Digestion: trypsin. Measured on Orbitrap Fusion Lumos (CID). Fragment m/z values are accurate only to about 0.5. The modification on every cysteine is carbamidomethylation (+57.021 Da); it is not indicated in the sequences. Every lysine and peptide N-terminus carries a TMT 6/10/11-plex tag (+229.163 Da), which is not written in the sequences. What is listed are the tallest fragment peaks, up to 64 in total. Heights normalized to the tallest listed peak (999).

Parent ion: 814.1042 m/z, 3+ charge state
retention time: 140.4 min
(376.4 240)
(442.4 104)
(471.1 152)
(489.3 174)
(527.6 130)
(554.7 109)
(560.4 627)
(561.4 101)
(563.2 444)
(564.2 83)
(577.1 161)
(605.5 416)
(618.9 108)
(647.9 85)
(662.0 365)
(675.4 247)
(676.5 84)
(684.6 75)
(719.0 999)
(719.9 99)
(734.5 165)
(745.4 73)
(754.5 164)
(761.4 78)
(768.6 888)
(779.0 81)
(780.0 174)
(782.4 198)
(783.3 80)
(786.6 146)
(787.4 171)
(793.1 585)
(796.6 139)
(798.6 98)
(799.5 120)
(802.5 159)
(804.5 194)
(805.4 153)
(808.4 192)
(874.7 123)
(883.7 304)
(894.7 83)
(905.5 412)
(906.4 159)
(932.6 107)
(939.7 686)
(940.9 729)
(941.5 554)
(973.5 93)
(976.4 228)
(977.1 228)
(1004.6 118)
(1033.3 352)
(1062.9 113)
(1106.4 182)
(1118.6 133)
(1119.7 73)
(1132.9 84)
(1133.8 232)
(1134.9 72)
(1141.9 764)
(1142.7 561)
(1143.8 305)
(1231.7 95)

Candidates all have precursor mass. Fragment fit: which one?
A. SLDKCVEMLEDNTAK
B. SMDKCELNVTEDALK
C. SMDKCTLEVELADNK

The answer is B.

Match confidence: secure, 99%
Explained peaks: 376.4 y1 | 489.3 y2 | 560.4 y3 | 675.4 y4 | 804.5 y5 | 905.5 y6 | 1004.6 y7 | 1118.6 y8 | 1231.7 y9 | 939.7 y12 2+ | 1062.9 y14 2+ | 563.2 b3 | 605.5 b6 2+ | 662.0 b7 2+ | 719.0 b8 2+ | 768.6 b9 2+ | 883.7 b11 2+ | 940.9 b12 2+ | 976.4 b13 2+ | 1033.3 b14 2+ | 808.4 prec-H2O 3+ | 561.4 y3 isotope | 564.2 b3 isotope | 676.5 y4 isotope | 906.4 y6 isotope | 1119.7 y8 isotope